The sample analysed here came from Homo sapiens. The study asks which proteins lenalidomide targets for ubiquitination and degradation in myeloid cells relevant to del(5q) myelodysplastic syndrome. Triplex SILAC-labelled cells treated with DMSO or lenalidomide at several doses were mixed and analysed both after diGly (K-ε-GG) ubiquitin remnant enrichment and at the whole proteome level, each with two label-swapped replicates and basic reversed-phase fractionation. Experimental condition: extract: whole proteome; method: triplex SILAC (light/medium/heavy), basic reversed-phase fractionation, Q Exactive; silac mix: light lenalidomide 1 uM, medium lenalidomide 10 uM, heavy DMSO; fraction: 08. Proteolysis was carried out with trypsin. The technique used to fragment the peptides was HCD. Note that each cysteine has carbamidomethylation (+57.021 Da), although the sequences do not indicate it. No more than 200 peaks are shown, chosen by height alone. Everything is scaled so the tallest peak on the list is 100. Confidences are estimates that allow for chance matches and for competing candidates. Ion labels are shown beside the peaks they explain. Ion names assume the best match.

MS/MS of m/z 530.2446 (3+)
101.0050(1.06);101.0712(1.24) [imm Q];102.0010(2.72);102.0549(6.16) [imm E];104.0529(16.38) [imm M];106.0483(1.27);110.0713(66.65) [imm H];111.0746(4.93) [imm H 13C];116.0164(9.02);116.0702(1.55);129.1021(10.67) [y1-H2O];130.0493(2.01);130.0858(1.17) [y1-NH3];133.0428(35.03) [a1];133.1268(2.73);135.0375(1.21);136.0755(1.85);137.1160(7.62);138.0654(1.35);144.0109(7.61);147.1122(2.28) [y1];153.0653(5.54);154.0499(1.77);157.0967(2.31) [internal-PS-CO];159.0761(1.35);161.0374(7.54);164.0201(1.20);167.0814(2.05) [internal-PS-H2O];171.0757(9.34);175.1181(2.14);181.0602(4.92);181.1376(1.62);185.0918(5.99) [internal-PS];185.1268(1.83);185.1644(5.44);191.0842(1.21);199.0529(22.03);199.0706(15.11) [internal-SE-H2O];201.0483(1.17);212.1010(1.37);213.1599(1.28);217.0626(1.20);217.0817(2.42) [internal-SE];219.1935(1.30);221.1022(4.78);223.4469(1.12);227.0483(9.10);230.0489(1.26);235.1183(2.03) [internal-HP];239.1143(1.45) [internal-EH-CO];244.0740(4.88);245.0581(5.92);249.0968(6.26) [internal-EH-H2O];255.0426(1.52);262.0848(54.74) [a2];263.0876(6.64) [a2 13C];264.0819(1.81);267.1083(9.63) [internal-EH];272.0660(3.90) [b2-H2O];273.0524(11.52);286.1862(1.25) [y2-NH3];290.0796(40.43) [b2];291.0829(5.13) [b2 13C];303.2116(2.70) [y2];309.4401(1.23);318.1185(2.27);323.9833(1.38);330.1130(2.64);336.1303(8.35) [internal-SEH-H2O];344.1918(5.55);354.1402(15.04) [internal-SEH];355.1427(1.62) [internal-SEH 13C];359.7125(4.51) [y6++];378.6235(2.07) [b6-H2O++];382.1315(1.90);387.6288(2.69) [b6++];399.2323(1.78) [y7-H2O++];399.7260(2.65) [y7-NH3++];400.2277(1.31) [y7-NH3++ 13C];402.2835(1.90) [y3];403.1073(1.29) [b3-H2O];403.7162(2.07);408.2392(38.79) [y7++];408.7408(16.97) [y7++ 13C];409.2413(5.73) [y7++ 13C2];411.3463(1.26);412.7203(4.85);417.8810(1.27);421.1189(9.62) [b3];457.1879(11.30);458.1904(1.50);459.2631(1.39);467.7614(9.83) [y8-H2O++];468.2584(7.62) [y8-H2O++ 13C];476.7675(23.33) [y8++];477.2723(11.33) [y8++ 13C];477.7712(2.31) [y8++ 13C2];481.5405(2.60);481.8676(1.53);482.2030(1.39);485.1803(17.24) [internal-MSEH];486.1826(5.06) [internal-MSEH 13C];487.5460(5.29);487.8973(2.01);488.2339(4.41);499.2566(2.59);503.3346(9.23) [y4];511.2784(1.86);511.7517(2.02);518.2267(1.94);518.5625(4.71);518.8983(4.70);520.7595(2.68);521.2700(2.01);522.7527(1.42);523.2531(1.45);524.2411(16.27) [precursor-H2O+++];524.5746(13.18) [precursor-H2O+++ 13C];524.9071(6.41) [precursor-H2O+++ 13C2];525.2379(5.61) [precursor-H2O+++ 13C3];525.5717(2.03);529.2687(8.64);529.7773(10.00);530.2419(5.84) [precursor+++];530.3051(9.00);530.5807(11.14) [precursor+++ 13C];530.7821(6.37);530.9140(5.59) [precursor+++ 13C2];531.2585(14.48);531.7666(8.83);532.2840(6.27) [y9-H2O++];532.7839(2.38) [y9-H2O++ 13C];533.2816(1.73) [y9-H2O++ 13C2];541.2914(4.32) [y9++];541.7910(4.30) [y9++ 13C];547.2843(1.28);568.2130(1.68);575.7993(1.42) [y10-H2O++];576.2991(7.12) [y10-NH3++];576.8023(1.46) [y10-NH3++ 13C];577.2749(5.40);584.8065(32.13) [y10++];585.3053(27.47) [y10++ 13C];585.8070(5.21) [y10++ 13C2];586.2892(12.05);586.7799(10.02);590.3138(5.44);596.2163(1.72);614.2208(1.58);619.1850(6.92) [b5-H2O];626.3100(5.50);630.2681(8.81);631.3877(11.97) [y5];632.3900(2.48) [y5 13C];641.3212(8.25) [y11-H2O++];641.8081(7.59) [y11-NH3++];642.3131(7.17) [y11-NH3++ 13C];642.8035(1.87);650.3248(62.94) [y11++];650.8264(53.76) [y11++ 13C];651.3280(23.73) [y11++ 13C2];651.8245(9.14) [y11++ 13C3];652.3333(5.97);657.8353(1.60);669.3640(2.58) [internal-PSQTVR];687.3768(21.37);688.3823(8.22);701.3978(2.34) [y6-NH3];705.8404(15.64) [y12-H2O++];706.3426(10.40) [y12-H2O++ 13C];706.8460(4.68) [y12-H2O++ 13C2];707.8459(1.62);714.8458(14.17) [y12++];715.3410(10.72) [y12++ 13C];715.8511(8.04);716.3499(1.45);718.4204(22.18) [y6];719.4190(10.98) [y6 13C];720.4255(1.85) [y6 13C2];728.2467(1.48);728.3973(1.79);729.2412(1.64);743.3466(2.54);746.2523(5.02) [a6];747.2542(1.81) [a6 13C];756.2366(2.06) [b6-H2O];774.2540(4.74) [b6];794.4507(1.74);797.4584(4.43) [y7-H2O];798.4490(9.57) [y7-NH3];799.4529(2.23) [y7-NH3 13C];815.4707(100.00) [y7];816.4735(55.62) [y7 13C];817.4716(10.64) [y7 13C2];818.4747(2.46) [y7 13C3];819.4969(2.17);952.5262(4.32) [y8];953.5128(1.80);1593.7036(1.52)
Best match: CEMSEHPSQTVRK
How sure: very high
Modified residues: only the fixed ones
Elemental formula: C63H105N21O23S2
Mass error: -0.9 ppm
Cleavages seen: 12 of 12
Organism: Homo sapiens
Observed mass: 1587.712 Da
Stretches of unproven order: none